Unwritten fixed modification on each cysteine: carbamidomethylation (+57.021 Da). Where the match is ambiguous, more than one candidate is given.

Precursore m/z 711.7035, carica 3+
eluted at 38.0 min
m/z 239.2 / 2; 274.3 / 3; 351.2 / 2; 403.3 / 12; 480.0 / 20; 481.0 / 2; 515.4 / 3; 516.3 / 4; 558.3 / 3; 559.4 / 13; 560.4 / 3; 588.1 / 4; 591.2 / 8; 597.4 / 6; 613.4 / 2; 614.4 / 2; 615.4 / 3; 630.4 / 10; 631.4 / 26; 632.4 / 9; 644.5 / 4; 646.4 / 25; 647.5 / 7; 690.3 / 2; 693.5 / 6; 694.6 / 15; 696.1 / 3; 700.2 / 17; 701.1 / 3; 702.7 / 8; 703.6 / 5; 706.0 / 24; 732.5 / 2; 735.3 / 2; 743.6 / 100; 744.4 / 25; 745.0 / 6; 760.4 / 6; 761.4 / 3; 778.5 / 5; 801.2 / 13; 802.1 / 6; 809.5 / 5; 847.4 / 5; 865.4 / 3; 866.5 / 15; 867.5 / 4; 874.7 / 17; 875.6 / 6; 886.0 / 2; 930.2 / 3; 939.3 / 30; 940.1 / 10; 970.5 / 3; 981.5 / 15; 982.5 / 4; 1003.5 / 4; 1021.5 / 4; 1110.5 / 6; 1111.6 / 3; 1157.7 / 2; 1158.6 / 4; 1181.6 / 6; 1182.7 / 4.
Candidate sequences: {"QKEFDPTITDGSLSVPSRR": "firm"}
Precursor error: +1.2 ppm
Share of listed intensity explained: 47%
Bonds covered: 6 of 18
From protein: Non-muscle caldesmon (Cald1, Q62736)
Residues: 112-130
Taxon: Rattus norvegicus
Order taken from the database: Q1-K2, F4-D5, P6-T7, I8-D10, G11-S14, V15-R19
What each peak is: y14++ = 743.6; y17++ = 939.3; b5-NH3 = 631.4; precursor-H2O+++ = 706.0; y9++ = 480.0; y16++ = 874.7; y15++ or b15-H2O++ = 801.2; b5-H2O = 630.4; b5-NH3 13C = 632.4; y5-NH3 = 597.4; b14++ = 760.4; b4-NH3 = 516.3; y12++ = 644.5; b2-H2O = 239.2

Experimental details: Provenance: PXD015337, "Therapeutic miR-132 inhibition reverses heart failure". Material from Rattus norvegicus was analysed. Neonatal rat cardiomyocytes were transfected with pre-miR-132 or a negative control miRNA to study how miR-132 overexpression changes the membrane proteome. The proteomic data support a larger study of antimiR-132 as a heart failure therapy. Sample conditions: material: neonatal rat cardiomyocytes, membrane protein fraction. The proteins underwent trypsin digestion. Mass spectrometer used: Orbitrap Fusion Lumos. Fragment m/z values are accurate only to about 0.5.